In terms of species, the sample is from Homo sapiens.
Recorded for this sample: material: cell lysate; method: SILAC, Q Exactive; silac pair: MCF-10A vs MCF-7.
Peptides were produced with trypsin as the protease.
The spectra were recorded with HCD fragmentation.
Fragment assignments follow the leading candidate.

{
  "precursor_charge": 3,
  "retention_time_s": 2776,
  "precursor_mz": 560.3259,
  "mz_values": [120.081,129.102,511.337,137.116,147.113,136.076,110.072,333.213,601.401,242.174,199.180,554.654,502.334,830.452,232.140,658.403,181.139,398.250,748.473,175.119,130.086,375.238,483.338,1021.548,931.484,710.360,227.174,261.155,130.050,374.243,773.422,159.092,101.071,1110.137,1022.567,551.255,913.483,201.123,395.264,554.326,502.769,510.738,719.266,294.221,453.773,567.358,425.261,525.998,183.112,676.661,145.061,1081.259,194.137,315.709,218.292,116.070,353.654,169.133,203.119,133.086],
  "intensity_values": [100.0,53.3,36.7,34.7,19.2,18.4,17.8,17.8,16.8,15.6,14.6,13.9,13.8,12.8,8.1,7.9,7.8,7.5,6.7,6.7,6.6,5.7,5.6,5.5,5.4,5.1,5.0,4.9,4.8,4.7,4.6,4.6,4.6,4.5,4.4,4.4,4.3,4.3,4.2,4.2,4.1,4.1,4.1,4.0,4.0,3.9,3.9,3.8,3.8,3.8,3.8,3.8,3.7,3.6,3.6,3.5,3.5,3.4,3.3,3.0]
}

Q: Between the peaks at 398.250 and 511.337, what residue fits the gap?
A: The gap equals 113.087 and corresponds to leucine or isoleucine (L/I), which has a residue mass of 113.084.

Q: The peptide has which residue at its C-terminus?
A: K, that is, lysine.

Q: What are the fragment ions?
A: 147.113 -> y1 +K, 261.155 -> y2 +N, 374.243 -> y3 +L, 502.334 -> y4 +K, 601.401 -> y5 +V, 748.473 -> y6 +F, 425.261 -> y7²⁺ +T, 453.773 -> y8²⁺ +G, 398.250 -> b3 +LRQ, 511.337 -> b4 +I, 658.403 -> b5 +F, 773.422 -> b6 +N[+0.9840], 830.452 -> b7 +G, 931.484 -> b8 +T, 129.102 -> y1-H2O, 130.086 -> y1-NH3, 502.769 -> y9-NH3²⁺, 913.483 -> b8-H2O, 483.338 -> a4, 554.326 -> parent-H2O³⁺, 554.654 -> parent-NH3³⁺, 375.238 -> internal FVK, 101.071 -> imm. Q, 120.081 -> imm. F

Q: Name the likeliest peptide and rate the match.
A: LRQIFN[+0.9840]GTFVKLNK (confident)

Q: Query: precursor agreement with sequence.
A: Compared with the calculated m/z (560.3262), the error amounts to -0.4 ppm.